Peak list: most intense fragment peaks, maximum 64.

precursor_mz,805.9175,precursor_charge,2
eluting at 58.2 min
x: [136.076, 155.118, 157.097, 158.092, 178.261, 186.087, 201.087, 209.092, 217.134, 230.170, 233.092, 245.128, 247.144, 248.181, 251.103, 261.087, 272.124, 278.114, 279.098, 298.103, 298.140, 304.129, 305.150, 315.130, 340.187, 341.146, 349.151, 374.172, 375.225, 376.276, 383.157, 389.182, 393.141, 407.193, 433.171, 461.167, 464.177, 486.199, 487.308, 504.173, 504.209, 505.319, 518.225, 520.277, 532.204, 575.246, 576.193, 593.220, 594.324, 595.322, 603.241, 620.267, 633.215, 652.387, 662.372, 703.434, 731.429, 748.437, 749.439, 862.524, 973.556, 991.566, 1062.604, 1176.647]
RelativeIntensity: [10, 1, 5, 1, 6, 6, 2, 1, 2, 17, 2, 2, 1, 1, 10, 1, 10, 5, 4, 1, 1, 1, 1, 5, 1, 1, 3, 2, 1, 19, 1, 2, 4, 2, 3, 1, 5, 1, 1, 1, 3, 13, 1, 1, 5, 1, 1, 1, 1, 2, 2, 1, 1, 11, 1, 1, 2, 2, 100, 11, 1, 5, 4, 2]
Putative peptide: GVDYNAEIPFEK[TMT6plex]
Estimated probability: 99%
Other possibilities: none
Modified residues: a TMT 6/10/11-plex tag on K12
Elemental formula: C71[13C]4H112N15[15N]O23
Calculated mass: 1609.8191 Da
Explained intensity: 85%
Bonds covered: 10 of 11
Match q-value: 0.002
Neutral mass: 1609.820 Da
Interpreted peaks:
136.076,Y immonium
157.097,b2
158.092,NA-28 internal
186.087,NA internal
201.087,AE internal
217.134,PF-28 internal
230.170,intact tag
245.128,PF internal
251.103,DY-28 internal
272.124,b3
278.114,YN internal
279.098,DY internal
315.130,NAE internal
340.187,EIP internal
349.151,YNA internal
374.172,PFE internal
376.276,y1
393.141,DYN internal
464.177,DYNA internal
487.308,y2-18
505.319,y2
532.204,b5-17
603.241,b6-17
620.267,b6
652.387,y3
731.429,y4-18
749.439,y4
862.524,y5
973.556,y6-18
991.566,y6
1062.604,y7
1176.647,y8

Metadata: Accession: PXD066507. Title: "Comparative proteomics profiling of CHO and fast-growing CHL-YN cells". The sample comes from Cricetulus griseus. Sample conditions: tmt channels: CHO-K1-IgG cells, CHL-YN-IgG cells, lung tissue (triplicates); fraction: 23. The protein sample was treated with trypsin for digestion. The fragmentation method was HCD, and the measurements were made on Orbitrap Fusion Lumos.